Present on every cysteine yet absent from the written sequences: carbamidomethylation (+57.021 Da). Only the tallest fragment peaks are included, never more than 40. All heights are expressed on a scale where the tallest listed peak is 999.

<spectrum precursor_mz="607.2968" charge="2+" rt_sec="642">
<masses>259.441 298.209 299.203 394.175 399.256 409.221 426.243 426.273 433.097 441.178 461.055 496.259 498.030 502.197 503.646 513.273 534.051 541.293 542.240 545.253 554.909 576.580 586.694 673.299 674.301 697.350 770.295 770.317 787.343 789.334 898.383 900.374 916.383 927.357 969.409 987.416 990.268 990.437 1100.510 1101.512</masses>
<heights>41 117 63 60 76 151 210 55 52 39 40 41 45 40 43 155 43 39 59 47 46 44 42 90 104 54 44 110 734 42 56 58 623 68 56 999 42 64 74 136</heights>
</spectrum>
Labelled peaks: 426.24 (y(4)), 513.27 (y(5)), 673.30 (y(6)), 787.34 (y(7)), 394.18 (y(7)²⁺), 916.38 (y(8)), 987.42 (y(9)), 1100.51 (y(10)), 298.21 (b(3)), 541.29 (b(5)), 770.32 (y(7)-NH3), 898.38 (y(8)-H2O), 969.41 (y(9)-H2O), 542.24 (y(10)-NH3²⁺)
Match: LLAENCSPGPR - secure
Calculated mass: 1212.5921 Da
Explained intensity: 69%
Bonds covered: 7 of 10
Precursor neutral mass: 1212.579 Da
Order not shown by the fragments: P8-R11

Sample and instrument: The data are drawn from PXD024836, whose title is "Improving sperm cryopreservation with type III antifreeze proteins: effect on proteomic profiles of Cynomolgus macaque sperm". Protease used: trypsin. MS instrument: timsTOF Pro.